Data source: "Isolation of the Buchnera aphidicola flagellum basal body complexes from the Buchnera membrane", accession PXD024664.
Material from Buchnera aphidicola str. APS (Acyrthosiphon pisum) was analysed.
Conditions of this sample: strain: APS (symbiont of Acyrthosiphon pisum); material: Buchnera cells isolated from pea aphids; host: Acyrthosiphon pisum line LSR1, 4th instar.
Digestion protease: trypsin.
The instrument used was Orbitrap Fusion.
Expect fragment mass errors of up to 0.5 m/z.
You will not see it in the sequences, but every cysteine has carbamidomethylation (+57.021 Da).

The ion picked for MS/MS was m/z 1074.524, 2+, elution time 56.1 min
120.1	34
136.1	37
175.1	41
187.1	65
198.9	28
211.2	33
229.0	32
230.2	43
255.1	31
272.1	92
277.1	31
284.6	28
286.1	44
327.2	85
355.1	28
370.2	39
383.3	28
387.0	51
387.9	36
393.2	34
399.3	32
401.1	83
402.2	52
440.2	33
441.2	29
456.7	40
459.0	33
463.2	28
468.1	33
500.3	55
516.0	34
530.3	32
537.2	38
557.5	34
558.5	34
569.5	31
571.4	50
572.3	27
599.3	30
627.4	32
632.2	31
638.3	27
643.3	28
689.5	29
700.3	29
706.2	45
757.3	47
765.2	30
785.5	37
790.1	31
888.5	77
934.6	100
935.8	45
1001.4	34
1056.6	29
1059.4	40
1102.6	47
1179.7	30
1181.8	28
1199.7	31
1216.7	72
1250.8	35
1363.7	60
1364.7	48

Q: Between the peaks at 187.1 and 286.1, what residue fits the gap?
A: The gap comes to 99.0. The residue that fits is valine (V), residue mass 99.1.

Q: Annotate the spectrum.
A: Imm-F = 120.1 | y1 = 175.1 | b2 = 187.1 | y2 = 272.1 | b3 = 286.1 | b4-H2O = 355.1 | y3-H2O = 383.3 | y3 = 401.1 | y4 = 500.3 | y5 = 571.4 | y6 = 700.3 | y7 = 757.3 | b8 = 785.5 | y8 or y16++ = 888.5 | y9 = 1001.4 | y10 = 1102.6 | y11 = 1216.7 | y12 = 1363.7 | y12 iso1 = 1364.7

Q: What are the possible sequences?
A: DAVSANNLFNTLMGEAVEPR (confident)